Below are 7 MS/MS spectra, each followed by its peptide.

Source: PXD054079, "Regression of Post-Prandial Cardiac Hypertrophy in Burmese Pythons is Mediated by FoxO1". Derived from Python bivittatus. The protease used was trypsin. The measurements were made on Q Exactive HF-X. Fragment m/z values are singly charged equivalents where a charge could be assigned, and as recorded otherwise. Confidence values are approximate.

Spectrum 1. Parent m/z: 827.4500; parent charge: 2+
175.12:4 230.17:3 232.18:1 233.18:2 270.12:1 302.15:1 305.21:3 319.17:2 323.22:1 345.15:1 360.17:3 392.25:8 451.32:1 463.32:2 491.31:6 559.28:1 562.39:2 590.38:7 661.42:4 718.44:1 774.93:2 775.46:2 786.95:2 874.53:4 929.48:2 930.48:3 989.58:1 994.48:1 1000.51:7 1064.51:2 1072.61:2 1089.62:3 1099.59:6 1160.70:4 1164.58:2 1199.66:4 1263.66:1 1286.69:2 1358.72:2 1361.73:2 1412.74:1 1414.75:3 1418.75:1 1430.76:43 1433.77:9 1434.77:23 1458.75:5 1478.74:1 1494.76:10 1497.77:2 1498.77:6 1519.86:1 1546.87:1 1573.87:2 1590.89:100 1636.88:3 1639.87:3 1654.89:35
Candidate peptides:
  (tmtpro)-SVVAGGVNTVM(ox)GSR: 0.90
PTMs: a TMTpro tag on the N-terminus and oxidation on M11; Share of listed intensity explained: 18%
What each peak is:
175.12 4 y1
230.17 3 n/a
232.18 1 n/a
233.18 2 n/a
270.12 1 n/a
302.15 1 y3-NH3
305.21 3 whole tag
319.17 2 y3
323.22 1 n/a
345.15 1 n/a
360.17 3 n/a
392.25 8 b1
451.32 1 n/a
463.32 2 a2
491.31 6 b2
559.28 1 n/a
562.39 2 a3
590.38 7 b3
661.42 4 b4
718.44 1 b5
774.93 2 n/a
775.46 2 b6
786.95 2 n/a
874.53 4 b7
929.48 2 y10-CH4SO
930.48 3 n/a
989.58 1 n/a
994.48 1 n/a
1000.51 7 y11-CH4SO
1064.51 2 y11
1072.61 2 n/a
1089.62 3 b9
1099.59 6 y12-CH4SO
1160.70 4 n/a
1164.58 2 n/a
1199.66 4 n/a
1263.66 1 n/a
1286.69 2 n/a
1358.72 2 n/a
1361.73 2 n/a
1412.74 1 n/a
1414.75 3 n/a
1418.75 1 n/a
1430.76 43 n/a
1433.77 9 n/a
1434.77 23 n/a
1458.75 5 n/a
1478.74 1 n/a
1494.76 10 n/a
1497.77 2 n/a
1498.77 6 n/a
1519.86 1 n/a
1546.87 1 n/a
1573.87 2 n/a
1590.89 100 n/a
1636.88 3 n/a
1639.87 3 n/a
1654.89 35 n/a

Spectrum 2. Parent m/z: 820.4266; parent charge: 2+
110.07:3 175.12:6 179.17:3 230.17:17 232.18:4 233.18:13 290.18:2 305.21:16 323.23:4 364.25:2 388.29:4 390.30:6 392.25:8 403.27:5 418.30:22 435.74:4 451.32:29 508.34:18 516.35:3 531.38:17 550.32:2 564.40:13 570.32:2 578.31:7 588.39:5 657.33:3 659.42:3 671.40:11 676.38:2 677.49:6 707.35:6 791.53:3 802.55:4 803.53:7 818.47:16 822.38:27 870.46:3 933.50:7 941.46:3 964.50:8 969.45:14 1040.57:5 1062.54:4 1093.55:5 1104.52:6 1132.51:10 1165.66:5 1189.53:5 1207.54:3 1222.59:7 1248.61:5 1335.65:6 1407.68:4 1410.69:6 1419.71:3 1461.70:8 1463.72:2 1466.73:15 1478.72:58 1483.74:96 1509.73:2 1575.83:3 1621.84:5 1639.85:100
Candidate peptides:
  (tmtpro)-SGEEDFYGK(tmtpro): 0.99
PTMs: a TMTpro tag on the N-terminus and a TMTpro tag on K9; Share of listed intensity explained: 42%
What each peak is:
110.07 3 n/a
175.12 6 n/a
179.17 3 n/a
230.17 17 n/a
232.18 4 n/a
233.18 13 n/a
290.18 2 n/a
305.21 16 whole tag
323.23 4 n/a
364.25 2 a1
388.29 4 n/a
390.30 6 n/a
392.25 8 b1
403.27 5 n/a
418.30 22 n/a
435.74 4 n/a
451.32 29 y1
508.34 18 y2
516.35 3 n/a
531.38 17 n/a
550.32 2 a3
564.40 13 n/a
570.32 2 n/a
578.31 7 b3
588.39 5 n/a
657.33 3 n/a
659.42 3 n/a
671.40 11 y3
676.38 2 n/a
677.49 6 n/a
707.35 6 b4
791.53 3 n/a
802.55 4 n/a
803.53 7 n/a
818.47 16 y4
822.38 27 b5
870.46 3 n/a
933.50 7 y5
941.46 3 a6
964.50 8 n/a
969.45 14 b6
1040.57 5 n/a
1062.54 4 y6
1093.55 5 n/a
1104.52 6 a7
1132.51 10 b7
1165.66 5 n/a
1189.53 5 b8
1207.54 3 n/a
1222.59 7 n/a
1248.61 5 y8
1335.65 6 n/a
1407.68 4 n/a
1410.69 6 n/a
1419.71 3 n/a
1461.70 8 n/a
1463.72 2 n/a
1466.73 15 n/a
1478.72 58 n/a
1483.74 96 n/a
1509.73 2 n/a
1575.83 3 n/a
1621.84 5 n/a
1639.85 100 parent

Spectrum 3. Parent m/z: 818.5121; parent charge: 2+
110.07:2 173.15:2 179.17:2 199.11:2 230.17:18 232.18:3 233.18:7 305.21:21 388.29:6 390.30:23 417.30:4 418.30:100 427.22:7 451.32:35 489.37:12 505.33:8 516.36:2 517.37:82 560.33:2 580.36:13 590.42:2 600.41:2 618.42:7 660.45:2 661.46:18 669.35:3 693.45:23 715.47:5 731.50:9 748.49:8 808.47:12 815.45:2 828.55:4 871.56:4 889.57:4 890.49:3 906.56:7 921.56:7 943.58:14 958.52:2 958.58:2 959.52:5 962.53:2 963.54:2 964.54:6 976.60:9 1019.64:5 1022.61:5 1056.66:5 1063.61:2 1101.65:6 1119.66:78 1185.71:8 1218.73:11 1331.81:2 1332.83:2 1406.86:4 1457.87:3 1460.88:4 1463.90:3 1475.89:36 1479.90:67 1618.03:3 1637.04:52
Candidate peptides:
  (tmtpro)-LVPTLDLEK(tmtpro): 0.99
PTMs: a TMTpro tag on the N-terminus and a TMTpro tag on K9; Share of listed intensity explained: 59%
What each peak is:
110.07 2 n/a
173.15 2 n/a
179.17 2 n/a
199.11 2 internal-PT
230.17 18 n/a
232.18 3 n/a
233.18 7 n/a
305.21 21 whole tag
388.29 6 n/a
390.30 23 a1
417.30 4 n/a
418.30 100 b1
427.22 7 internal-PTLD
451.32 35 y1
489.37 12 a2
505.33 8 n/a
516.36 2 n/a
517.37 82 b2
560.33 2 y7++
580.36 13 y2
590.42 2 n/a
600.41 2 n/a
618.42 7 n/a
660.45 2 n/a
661.46 18 n/a
669.35 3 internal-PTLDLE
693.45 23 y3
715.47 5 b4
731.50 9 n/a
748.49 8 n/a
808.47 12 y4
815.45 2 n/a
828.55 4 b5
871.56 4 n/a
889.57 4 n/a
890.49 3 n/a
906.56 7 n/a
921.56 7 y5
943.58 14 b6
958.52 2 n/a
958.58 2 n/a
959.52 5 n/a
962.53 2 n/a
963.54 2 n/a
964.54 6 n/a
976.60 9 n/a
1019.64 5 n/a
1022.61 5 y6
1056.66 5 b7
1063.61 2 n/a
1101.65 6 y7-H2O
1119.66 78 y7
1185.71 8 b8
1218.73 11 y8
1331.81 2 n/a
1332.83 2 n/a
1406.86 4 n/a
1457.87 3 n/a
1460.88 4 n/a
1463.90 3 n/a
1475.89 36 n/a
1479.90 67 n/a
1618.03 3 n/a
1637.04 52 n/a

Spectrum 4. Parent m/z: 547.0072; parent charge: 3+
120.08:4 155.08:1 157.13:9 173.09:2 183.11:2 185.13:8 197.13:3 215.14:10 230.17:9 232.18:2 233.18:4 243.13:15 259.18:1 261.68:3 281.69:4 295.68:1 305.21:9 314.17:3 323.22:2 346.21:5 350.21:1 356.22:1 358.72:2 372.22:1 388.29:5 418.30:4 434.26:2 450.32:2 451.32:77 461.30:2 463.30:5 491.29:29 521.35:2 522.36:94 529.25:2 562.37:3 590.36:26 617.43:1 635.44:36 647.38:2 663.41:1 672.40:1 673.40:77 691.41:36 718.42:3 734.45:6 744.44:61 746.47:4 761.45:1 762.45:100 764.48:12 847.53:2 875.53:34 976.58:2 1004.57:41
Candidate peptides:
  (tmtpro)-WVTALELAK(tmtpro): 0.99
PTMs: a TMTpro tag on the N-terminus and a TMTpro tag on K9; Share of listed intensity explained: 91%
What each peak is:
120.08 4 n/a
155.08 1 internal-TA-H2O
157.13 9 internal-AL-CO
173.09 2 internal-TA
183.11 2 n/a
185.13 8 internal-AL
197.13 3 n/a
215.14 10 internal-LE-CO
230.17 9 n/a
232.18 2 n/a
233.18 4 n/a
243.13 15 internal-LE
259.18 1 n/a
261.68 3 y2++
281.69 4 n/a
295.68 1 n/a
305.21 9 whole tag
314.17 3 internal-ALE
323.22 2 n/a
346.21 5 n/a
350.21 1 n/a
356.22 1 internal-LEL
358.72 2 n/a
372.22 1 n/a
388.29 5 n/a
418.30 4 n/a
434.26 2 n/a
450.32 2 n/a
451.32 77 y1
461.30 2 n/a
463.30 5 a1
491.29 29 b1
521.35 2 n/a
522.36 94 y2
529.25 2 n/a
562.37 3 a2
590.36 26 b2
617.43 1 y3-H2O
635.44 36 y3
647.38 2 n/a
663.41 1 a3
672.40 1 n/a
673.40 77 b3-H2O
691.41 36 b3
718.42 3 n/a
734.45 6 a4
744.44 61 b4-H2O
746.47 4 y4-H2O
761.45 1 n/a
762.45 100 b4
764.48 12 y4
847.53 2 a5
875.53 34 b5
976.58 2 a6
1004.57 41 b6

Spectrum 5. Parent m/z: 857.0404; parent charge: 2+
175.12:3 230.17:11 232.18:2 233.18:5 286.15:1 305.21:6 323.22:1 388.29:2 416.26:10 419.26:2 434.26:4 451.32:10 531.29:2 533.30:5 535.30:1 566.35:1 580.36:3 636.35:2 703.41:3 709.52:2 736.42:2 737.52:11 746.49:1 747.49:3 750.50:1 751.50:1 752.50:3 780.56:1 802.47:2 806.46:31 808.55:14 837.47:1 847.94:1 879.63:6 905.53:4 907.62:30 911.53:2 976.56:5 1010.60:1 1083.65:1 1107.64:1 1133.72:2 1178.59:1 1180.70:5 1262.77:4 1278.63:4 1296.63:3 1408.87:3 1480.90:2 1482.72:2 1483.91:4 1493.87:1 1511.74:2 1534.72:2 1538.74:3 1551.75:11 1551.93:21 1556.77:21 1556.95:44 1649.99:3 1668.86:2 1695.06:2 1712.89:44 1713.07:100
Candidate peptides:
  (tmtpro)-K(tmtpro)AVPEEK(tmtpro): 0.95
PTMs: a TMTpro tag on the N-terminus, a TMTpro tag on K1 and a TMTpro tag on K7; Share of listed intensity explained: 47%
What each peak is:
175.12 3 n/a
230.17 11 n/a
232.18 2 n/a
233.18 5 n/a
286.15 1 n/a
305.21 6 whole tag
323.22 1 n/a
388.29 2 n/a
416.26 10 n/a
419.26 2 n/a
434.26 4 n/a
451.32 10 y1
531.29 2 n/a
533.30 5 n/a
535.30 1 n/a
566.35 1 n/a
580.36 3 y2
636.35 2 n/a
703.41 3 n/a
709.52 2 a1
736.42 2 n/a
737.52 11 b1
746.49 1 n/a
747.49 3 n/a
750.50 1 n/a
751.50 1 n/a
752.50 3 n/a
780.56 1 a2
802.47 2 n/a
806.46 31 y4
808.55 14 b2
837.47 1 n/a
847.94 1 n/a
879.63 6 a3
905.53 4 y5
907.62 30 b3
911.53 2 n/a
976.56 5 y6
1010.60 1 n/a
1083.65 1 n/a
1107.64 1 n/a
1133.72 2 b5
1178.59 1 n/a
1180.70 5 n/a
1262.77 4 b6
1278.63 4 n/a
1296.63 3 n/a
1408.87 3 n/a
1480.90 2 n/a
1482.72 2 n/a
1483.91 4 n/a
1493.87 1 n/a
1511.74 2 n/a
1534.72 2 n/a
1538.74 3 n/a
1551.75 11 n/a
1551.93 21 n/a
1556.77 21 n/a
1556.95 44 n/a
1649.99 3 n/a
1668.86 2 n/a
1695.06 2 n/a
1712.89 44 n/a
1713.07 100 parent

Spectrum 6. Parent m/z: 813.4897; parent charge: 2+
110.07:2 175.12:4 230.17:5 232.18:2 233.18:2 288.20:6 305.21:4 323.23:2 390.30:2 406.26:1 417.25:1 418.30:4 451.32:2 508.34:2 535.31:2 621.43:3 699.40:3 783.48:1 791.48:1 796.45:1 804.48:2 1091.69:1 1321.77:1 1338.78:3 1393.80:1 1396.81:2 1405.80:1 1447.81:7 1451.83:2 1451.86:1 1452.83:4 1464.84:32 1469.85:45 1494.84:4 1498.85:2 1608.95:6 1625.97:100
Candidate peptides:
  (tmtpro)-TELK(tmtpro)EELR: 0.90
PTMs: a TMTpro tag on the N-terminus and a TMTpro tag on K4; Share of listed intensity explained: 47%
What each peak is:
110.07 2 n/a
175.12 4 y1
230.17 5 n/a
232.18 2 n/a
233.18 2 n/a
288.20 6 y2
305.21 4 whole tag
323.23 2 n/a
390.30 2 n/a
406.26 1 b1
417.25 1 y3
418.30 4 n/a
451.32 2 n/a
508.34 2 n/a
535.31 2 b2
621.43 3 n/a
699.40 3 n/a
783.48 1 n/a
791.48 1 n/a
796.45 1 n/a
804.48 2 parent-H2O++
1091.69 1 n/a
1321.77 1 n/a
1338.78 3 b6
1393.80 1 n/a
1396.81 2 n/a
1405.80 1 n/a
1447.81 7 n/a
1451.83 2 n/a
1451.86 1 b7
1452.83 4 n/a
1464.84 32 n/a
1469.85 45 n/a
1494.84 4 n/a
1498.85 2 n/a
1608.95 6 n/a
1625.97 100 parent

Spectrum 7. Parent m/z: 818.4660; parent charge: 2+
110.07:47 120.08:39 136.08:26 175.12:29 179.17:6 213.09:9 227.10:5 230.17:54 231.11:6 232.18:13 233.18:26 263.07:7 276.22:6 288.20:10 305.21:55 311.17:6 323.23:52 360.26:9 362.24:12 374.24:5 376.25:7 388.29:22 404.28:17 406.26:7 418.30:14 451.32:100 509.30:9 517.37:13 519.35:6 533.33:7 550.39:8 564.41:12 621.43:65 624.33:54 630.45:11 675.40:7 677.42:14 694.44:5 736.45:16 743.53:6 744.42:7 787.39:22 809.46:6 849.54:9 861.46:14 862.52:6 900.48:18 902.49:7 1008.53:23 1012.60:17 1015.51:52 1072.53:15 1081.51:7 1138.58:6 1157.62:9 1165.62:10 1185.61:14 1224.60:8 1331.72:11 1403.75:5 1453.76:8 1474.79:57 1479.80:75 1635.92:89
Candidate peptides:
  (tmtpro)-GFDYLDGLK(tmtpro): 0.99
PTMs: a TMTpro tag on the N-terminus and a TMTpro tag on K9; Share of listed intensity explained: 49%
What each peak is:
110.07 47 n/a
120.08 39 imm F
136.08 26 imm Y
175.12 29 n/a
179.17 6 n/a
213.09 9 n/a
227.10 5 n/a
230.17 54 n/a
231.11 6 n/a
232.18 13 n/a
233.18 26 n/a
263.07 7 n/a
276.22 6 n/a
288.20 10 n/a
305.21 55 whole tag
311.17 6 n/a
323.23 52 n/a
360.26 9 n/a
362.24 12 b1
374.24 5 n/a
376.25 7 n/a
388.29 22 n/a
404.28 17 n/a
406.26 7 n/a
418.30 14 n/a
451.32 100 y1
509.30 9 b2
517.37 13 n/a
519.35 6 n/a
533.33 7 n/a
550.39 8 n/a
564.41 12 y2
621.43 65 y3
624.33 54 b3
630.45 11 n/a
675.40 7 n/a
677.42 14 n/a
694.44 5 n/a
736.45 16 y4
743.53 6 n/a
744.42 7 n/a
787.39 22 b4
809.46 6 parent-H2O++
849.54 9 y5
861.46 14 n/a
862.52 6 n/a
900.48 18 b5
902.49 7 n/a
1008.53 23 n/a
1012.60 17 y6
1015.51 52 b6
1072.53 15 b7
1081.51 7 n/a
1138.58 6 n/a
1157.62 9 a8
1165.62 10 n/a
1185.61 14 b8
1224.60 8 n/a
1331.72 11 n/a
1403.75 5 n/a
1453.76 8 n/a
1474.79 57 n/a
1479.80 75 n/a
1635.92 89 parent